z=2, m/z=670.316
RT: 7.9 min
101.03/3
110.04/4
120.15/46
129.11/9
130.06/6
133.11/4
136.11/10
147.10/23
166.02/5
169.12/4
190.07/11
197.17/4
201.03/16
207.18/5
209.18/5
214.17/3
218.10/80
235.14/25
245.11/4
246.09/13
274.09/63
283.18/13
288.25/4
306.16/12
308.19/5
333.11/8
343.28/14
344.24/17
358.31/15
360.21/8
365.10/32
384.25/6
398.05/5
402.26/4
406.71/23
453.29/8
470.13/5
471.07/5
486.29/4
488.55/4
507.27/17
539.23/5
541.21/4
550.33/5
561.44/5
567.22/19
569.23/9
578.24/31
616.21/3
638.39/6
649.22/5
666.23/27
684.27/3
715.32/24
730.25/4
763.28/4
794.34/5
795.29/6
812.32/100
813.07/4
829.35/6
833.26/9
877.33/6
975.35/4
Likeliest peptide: GC[+57.0215]FYPHAFNVK
Match confidence: 99%
Also possible: nothing close
PTMs: carbamidomethylation on C2 | Elemental formula: C63H86N16O15S | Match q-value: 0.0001 | Measured neutral mass: 1338.617 Da
Fragment assignments:
Imm-H 110.04
Imm-F 120.15
y1-H2O 129.11
Imm-Y 136.11
y1 147.10
a2 190.07
b2 218.10
y2 246.09
y6^2+ 358.31
y3 360.21
b3 365.10
y7^2+ 406.71
y4 507.27
y5 578.24
y6 715.32
y7-H2O 794.34
y7-NH3 795.29
y7 812.32
b7 833.26
y8 975.35

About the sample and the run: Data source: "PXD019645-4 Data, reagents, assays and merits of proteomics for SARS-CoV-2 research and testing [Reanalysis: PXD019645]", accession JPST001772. Spectral libraries for DIA and PRM assays of viral proteins were also generated. Digested with trypsin. MS used: Orbitrap Fusion Lumos. Fragment m/z values are accurate only to about 0.5.